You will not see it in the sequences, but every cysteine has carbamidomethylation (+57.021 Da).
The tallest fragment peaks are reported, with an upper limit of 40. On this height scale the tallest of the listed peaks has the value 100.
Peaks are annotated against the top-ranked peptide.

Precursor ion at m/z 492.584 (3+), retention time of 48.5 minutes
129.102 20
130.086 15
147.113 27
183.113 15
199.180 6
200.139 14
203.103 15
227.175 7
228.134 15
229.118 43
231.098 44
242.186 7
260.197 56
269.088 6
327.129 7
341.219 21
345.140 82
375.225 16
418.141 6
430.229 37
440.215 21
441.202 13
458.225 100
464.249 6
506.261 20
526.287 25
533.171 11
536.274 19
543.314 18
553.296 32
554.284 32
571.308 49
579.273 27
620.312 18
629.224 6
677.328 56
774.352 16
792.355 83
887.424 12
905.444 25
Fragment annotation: 147.113 [y1 +K] | 260.197 [y2 +I] | 375.225 [y3 +D] | 506.261 [y4 +M] | 620.312 [y5 +N] | 677.328 [y6 +G] | 792.355 [y7 +D] | 905.444 [y8 +L] | 231.098 [b2 +TE] | 345.140 [b3 +N] | 458.225 [b4 +L] | 571.308 [b5 +L] | 129.102 [y1-H2O] | 130.086 [y1-NH3] | 242.186 [y2-H2O] | 774.352 [y7-H2O] | 887.424 [y8-H2O] | 327.129 [b3-H2O] | 440.215 [b4-H2O] | 441.202 [b4-NH3] | 553.296 [b5-H2O] | 554.284 [b5-NH3] | 203.103 [a2] | 430.229 [a4] | 543.314 [a5] | 199.180 [internal LL-CO] | 200.139 [internal NL-CO] | 227.175 [internal LL] | 228.134 [internal NL] | 229.118 [internal LD] | 341.219 [internal NLL] | 418.141 [internal DGNM]
Best hit: TENLLLDGNMDIK
Assignment confidence: 99%
Modified residues: none
Monoisotopic mass: 1474.7337 Da
Intensity explained: 89%
Source protein: Serine/threonine-protein kinase SIK1 (SIK1, P57059)
Precursor neutral mass: 1474.730 Da

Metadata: Organism of origin: Homo sapiens. Digest: trypsin. Method used for fragmentation: HCD.